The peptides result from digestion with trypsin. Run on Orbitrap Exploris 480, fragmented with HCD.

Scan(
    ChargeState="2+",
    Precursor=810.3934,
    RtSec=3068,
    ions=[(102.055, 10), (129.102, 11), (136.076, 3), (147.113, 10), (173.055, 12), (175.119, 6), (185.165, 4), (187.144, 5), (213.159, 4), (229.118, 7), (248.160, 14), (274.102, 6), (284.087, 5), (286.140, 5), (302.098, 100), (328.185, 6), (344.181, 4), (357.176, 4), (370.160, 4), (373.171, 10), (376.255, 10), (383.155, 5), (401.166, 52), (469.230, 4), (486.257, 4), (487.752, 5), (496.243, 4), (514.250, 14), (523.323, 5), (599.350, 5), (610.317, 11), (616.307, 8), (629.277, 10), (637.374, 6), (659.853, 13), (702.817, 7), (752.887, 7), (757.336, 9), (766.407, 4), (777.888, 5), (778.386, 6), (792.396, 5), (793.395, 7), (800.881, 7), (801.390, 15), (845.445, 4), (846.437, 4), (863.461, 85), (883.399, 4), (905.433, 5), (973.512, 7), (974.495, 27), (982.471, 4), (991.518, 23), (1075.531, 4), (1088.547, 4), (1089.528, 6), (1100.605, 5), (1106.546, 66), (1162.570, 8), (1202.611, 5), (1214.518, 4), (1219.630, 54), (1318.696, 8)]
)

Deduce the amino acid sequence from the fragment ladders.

The neutral mass is 1618.772 Da for the 2+ precursor at m/z 810.3934.

Beginning at water plus a proton (19.018), read the y ions from the C-terminus:
y1 147.113: +128.095 = K
y2 248.160: +101.047 = T
y3 376.255: +128.095 = K
y4 523.323: +147.068 = F
y6 766.407: +243.084 = possibly D + Q, or E + N, or G + W
y7 863.461: +97.054 = P
y8 991.518: +128.057 = Q
y9 1106.546: +115.028 = D
y10 1219.630: +113.084 = L/I
y11 1318.696: +99.066 = V
Interval from the last y ion to the full peptide (MH+): 301.08 = a stretch that the mass alone does not identify

The b ions, taken from the N-terminus, build up from a proton (1.007):
b2 173.055: +172.048 = possibly D + G
b3 302.098: +129.043 = E
b4 401.166: +99.068 = V
b5 514.250: +113.084 = L/I
b6 629.277: +115.027 = D
b7 757.336: +128.059 = Q

That gives [gap 172.048]EVLDQP[gap 243.084]FKTK; these steps do not settle the rest. I and L are not distinguished.

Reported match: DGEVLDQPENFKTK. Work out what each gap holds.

DG weighs 172.048, for the gap of 172.048.
EN weighs 243.086, for the gap of 243.084.
Peptide mass: 1618.784 Da (calculated).

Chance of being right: 0.90
Annotated peaks: 147.113 -> y1 | 248.160 -> y2 | 376.255 -> y3 | 523.323 -> y4 | 766.407 -> y6 | 863.461 -> y7 | 991.518 -> y8 | 1106.546 -> y9 | 1219.630 -> y10 | 610.317 -> y10^2 | 1318.696 -> y11 | 659.853 -> y11^2 | 752.887 -> y13^2 | 173.055 -> b2 | 302.098 -> b3 | 401.166 -> b4 | 514.250 -> b5 | 629.277 -> b6 | 757.336 -> b7 | 129.102 -> y1-18 | 845.445 -> y7-18 | 846.437 -> y7-17 | 973.512 -> y8-18 | 974.495 -> y8-17 | 487.752 -> y8-17^2 | 1089.528 -> y9-17 | 1202.611 -> y10-17 | 284.087 -> b3-18 | 383.155 -> b4-18 | 496.243 -> b5-18 | 274.102 -> a3 | 373.171 -> a4 | 486.257 -> a5 | 801.390 -> precursor-18^2 | 185.165 -> int. VL-28 | 213.159 -> int. VL | 229.118 -> int. EV | 286.140 -> int. GEV | 328.185 -> int. VLD | 357.176 -> int. LDQ | 616.307 -> int. PENFK | 102.055 -> immonium E